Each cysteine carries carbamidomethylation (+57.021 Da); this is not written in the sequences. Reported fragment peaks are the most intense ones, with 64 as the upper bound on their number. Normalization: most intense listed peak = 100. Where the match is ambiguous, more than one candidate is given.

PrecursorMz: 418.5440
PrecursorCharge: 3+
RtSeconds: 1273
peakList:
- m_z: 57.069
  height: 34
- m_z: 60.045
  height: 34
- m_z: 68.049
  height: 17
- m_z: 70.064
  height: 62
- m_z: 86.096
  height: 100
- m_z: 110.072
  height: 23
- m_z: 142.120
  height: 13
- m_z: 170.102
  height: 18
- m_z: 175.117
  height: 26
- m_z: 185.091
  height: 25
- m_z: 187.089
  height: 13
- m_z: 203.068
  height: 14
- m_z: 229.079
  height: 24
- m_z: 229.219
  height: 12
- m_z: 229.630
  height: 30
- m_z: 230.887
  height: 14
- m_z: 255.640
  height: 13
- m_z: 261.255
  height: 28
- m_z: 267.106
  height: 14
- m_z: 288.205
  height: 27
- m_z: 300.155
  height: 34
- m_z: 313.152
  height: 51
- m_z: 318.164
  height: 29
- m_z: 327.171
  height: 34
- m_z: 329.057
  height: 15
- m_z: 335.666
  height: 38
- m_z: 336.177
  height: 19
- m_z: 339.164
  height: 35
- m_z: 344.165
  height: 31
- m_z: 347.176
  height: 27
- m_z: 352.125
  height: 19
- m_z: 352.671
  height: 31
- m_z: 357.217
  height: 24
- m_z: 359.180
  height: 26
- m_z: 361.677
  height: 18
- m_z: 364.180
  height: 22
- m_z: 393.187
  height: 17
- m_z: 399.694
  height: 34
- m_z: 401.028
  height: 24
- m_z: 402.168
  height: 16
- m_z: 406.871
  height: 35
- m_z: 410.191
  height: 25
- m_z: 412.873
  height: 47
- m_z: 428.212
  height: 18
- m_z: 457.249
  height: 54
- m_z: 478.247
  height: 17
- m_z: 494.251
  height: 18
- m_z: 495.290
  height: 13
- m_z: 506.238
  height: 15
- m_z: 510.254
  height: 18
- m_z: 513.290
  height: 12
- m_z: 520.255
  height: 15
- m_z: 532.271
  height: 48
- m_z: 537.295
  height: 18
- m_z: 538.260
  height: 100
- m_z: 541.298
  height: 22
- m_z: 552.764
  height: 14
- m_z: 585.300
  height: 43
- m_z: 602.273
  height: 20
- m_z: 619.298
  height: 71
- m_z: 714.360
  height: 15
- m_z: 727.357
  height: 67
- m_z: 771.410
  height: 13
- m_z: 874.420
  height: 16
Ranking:
1) IEHGTPSDEIR: firm, 99%
Error: +4.3 ppm; Share of listed intensity explained: 40%; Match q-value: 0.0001; Protein match: Stress response protein (usp, I3RBA8); Species: Haloferax mediterranei; Measured neutral mass: 1252.610 Da; Residues the ladder does not order: I1-E2, G4-T5, D8-E9
What each peak is: 60.045 is immonium S; 70.064 is immonium P; 86.096 is immonium L/I; 110.072 is immonium H; 175.117 is y1; 288.205 is y2; 318.164 is b6^2; 352.671 is b7-18^2; 361.677 is b7^2; 393.187 is int HGTP; 410.191 is b8-18^2; 412.873 is prec-17^3; 506.238 is y9^2; 520.255 is b5-18; 532.271 is y4; 538.260 is b5; 602.273 is y5-17; 619.298 is y5; 874.420 is y8

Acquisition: The material is from Haloferax mediterranei ATCC 33500. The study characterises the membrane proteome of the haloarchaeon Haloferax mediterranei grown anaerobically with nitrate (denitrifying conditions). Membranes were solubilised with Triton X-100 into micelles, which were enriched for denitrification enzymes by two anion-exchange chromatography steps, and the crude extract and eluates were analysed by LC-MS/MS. The sample: strain: R-4 (ATCC 33500); material: membrane fraction (detergent micelles); genotype: wild type; treatment: anaerobic with 50 mM nitrate (denitrifying); time: 6 days anaerobic incubation; medium: 20% salt water with 0.5% yeast extract; extract: Triton X-100 solubilised membrane proteins; method: reversed-phase peptide LC, positive ESI QTOF, Auto MS/MS. The enzyme used for digestion was trypsin. Ion dissociation was performed by CID.